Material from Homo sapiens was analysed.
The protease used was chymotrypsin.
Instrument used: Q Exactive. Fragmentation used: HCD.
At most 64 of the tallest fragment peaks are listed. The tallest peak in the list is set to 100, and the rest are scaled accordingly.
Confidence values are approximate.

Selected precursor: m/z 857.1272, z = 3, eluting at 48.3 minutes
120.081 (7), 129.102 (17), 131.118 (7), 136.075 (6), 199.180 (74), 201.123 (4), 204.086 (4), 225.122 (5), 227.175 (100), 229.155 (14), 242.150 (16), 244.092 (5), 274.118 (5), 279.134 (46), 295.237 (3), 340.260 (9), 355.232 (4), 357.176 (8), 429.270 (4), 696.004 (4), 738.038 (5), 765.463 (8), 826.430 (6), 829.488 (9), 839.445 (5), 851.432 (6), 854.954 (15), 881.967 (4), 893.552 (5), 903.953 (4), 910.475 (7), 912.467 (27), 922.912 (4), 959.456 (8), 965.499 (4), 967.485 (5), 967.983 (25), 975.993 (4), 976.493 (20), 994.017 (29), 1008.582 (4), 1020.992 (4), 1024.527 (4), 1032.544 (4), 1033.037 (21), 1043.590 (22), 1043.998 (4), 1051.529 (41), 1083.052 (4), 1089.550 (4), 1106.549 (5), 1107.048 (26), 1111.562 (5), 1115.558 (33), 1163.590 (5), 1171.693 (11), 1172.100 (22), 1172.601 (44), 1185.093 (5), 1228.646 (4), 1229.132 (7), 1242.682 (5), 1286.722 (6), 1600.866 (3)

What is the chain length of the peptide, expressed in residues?
Residues: 23.

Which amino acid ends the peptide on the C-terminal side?
Tyrosine, Y.

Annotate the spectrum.
227.175 [b2], 199.180 [a2], 279.134 [y2], 1172.601 [y21^2+i], 1051.529 [y19^2], 1115.558 [y20^2], 994.017 [y18^2], 1107.048 [y20-NH3^2], 1172.100 [y21^2], 1043.590 [y9], 242.150 [IQ internal], 1171.693 [y10], 340.260 [b3], 357.176 [IQD internal], 1286.722 [y11], 136.075 [imm Y], 244.092 [QD internal], 1106.549 [y20-H2O^2], 1163.590 [y21-NH3^2], 355.232 [LIQ internal], 965.499 [y17^2], 1228.646 [y22^2], 1600.866 [y14]

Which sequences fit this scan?
- ILIQDGSQNTNVDKPLRIIGDPY (confidence 0.99)

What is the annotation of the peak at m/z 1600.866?
Identity of m/z 1600.866: y14 - the last 14 residues (TNVDKPLRIIGDPY), charge 1+.